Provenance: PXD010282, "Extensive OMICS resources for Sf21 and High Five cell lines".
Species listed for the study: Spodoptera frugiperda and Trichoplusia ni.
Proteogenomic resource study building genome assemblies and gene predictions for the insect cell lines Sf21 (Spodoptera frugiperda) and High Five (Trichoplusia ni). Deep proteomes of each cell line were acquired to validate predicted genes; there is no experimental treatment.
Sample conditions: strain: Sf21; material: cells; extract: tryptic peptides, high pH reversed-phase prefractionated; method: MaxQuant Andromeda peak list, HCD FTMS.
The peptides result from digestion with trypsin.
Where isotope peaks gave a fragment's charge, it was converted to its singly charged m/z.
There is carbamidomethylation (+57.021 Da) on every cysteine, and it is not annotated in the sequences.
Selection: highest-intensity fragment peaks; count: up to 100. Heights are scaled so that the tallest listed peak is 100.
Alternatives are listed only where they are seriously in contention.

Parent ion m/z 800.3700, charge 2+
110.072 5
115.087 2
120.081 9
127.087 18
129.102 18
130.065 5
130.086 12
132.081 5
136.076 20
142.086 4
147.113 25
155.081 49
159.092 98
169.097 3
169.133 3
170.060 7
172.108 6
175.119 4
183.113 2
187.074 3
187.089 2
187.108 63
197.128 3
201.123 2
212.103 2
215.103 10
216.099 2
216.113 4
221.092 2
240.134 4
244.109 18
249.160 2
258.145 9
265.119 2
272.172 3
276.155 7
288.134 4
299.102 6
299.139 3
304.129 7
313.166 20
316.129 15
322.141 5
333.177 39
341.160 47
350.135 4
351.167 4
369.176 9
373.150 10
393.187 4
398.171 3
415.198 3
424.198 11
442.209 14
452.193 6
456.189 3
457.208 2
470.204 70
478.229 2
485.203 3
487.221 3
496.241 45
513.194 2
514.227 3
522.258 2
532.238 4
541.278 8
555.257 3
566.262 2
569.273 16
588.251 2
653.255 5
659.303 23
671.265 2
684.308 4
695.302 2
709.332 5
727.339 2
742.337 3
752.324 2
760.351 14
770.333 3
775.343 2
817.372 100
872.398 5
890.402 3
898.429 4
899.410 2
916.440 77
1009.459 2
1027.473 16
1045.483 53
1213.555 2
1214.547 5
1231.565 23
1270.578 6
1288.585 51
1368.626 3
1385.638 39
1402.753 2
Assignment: DVPGWEVGTYYGEK
Match confidence: 0.99
Calculated mass: 1598.7253 Da | Bond coverage: 12 of 13 | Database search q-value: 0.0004 | Measured neutral mass: 1598.725 Da
Peaks accounted for:
| m/z | ion |
|---|---|
| 127.087 | internal PG-CO |
| 129.102 | y1-H2O |
| 130.086 | y1-NH3 |
| 136.076 | Imm-Y |
| 147.113 | y1 |
| 155.081 | internal PG |
| 159.092 | Imm-W |
| 169.133 | internal VP-CO |
| 187.108 | a2 |
| 197.128 | internal VP |
| 215.103 | b2 |
| 216.113 | internal GW-CO |
| 221.092 | internal YG |
| 244.109 | internal GW |
| 258.145 | y2-H2O |
| 265.119 | internal TY |
| 276.155 | y2 |
| 288.134 | internal WE-CO |
| 304.129 | internal GTY-H2O |
| 316.129 | internal WE |
| 322.141 | internal GTY |
| 333.177 | y3 |
| 341.160 | internal PGW |
| 350.135 | internal YGE |
| 351.167 | b4-H2O |
| 369.176 | b4 |
| 373.150 | internal GWE |
| 415.198 | internal WEV |
| 470.204 | internal PGWE |
| 478.229 | y4-H2O |
| 485.203 | internal GTYY |
| 496.241 | y4 |
| 513.194 | internal YYGE |
| 555.257 | b5 |
| 569.273 | internal PGWEV |
| 659.303 | y5 |
| 742.337 | y6-H2O |
| 760.351 | y6 |
| 817.372 | y7 |
| 898.429 | y8-H2O |
| 899.410 | y8-NH3 |
| 916.440 | y8 |
| 1027.473 | y9-H2O |
| 1045.483 | y9 |
| 1213.555 | y10-H2O |
| 1214.547 | y10-NH3 |
| 1231.565 | y10 |
| 1270.578 | y11-H2O |
| 1288.585 | y11 |
| 1385.638 | y12 |